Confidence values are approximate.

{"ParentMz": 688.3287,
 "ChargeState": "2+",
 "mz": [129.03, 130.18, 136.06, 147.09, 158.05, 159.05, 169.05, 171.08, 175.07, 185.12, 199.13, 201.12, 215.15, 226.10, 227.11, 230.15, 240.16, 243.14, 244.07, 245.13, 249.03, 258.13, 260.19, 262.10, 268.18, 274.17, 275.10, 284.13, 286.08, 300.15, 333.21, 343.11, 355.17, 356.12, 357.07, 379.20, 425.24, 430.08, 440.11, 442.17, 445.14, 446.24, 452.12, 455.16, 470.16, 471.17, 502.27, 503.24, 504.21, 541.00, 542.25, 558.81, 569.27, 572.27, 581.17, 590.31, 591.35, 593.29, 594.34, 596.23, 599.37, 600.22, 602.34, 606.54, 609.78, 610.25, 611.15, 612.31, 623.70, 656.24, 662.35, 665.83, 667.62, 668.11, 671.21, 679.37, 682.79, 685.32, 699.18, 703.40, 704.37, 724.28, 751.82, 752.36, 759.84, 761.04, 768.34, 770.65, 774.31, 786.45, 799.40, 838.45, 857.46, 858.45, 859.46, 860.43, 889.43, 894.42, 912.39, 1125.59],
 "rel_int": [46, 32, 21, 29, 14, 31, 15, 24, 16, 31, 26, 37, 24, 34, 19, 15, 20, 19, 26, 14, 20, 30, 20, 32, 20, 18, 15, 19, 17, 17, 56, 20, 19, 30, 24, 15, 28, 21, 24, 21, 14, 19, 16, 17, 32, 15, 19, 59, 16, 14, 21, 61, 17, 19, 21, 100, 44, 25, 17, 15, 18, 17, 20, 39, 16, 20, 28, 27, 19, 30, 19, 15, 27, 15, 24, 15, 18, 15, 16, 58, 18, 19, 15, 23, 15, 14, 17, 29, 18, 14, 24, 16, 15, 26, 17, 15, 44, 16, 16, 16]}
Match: QDENWISGIADK (prob. 99%)
Calculated monoisotopic mass: 1374.6416 Da | Precursor error: +0.9 ppm | Matched intensity: 34% | Bonds covered: 10 of 11 | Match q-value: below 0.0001 | Protein match: Cofactor assembly of complex C subunit B (Tery_0953, Q117I1) | Protein positions: 194-205 | Order taken from the database: Q1-D2
Peaks accounted for: y6 = 590.31; y5 = 503.24; y7 = 703.40; y3 = 333.21; y1-H2O = 129.03; y8 = 889.43; y6 M+1 = 591.35; b2-H2O = 226.10; b4-NH3 = 470.16; y2 = 262.10; imm. W = 159.05; b3-NH3 = 356.12; b5-NH3 = 656.24; y1 = 147.09; b2 = 244.07; y4 = 446.24; y9++ = 502.27; y6-H2O = 572.27; b3-H2O = 355.17; y7 M+1 = 704.37; b6-H2O = 768.34; b8-H2O = 912.39; y5 M+1 = 504.21; prec-H2O++ = 679.37

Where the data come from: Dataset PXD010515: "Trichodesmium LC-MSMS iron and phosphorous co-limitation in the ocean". Sample source (organism): Trichodesmium erythraeum IMS101. Trichodesmium erythraeum IMS101 was grown under replete, iron-limited, phosphorus-limited and Fe/P co-limited conditions. Cell lines had been selected under 380 or 750 ppm CO2 for about 7 years. The study compares label-free proteomes across nutrient and CO2 treatments with three biological replicates each. Conditions of this sample: strain: IMS101. The peptides result from digestion with trypsin. Instrument used: Orbitrap Fusion. Fragment masses are of low resolution, good to about 0.5 m/z.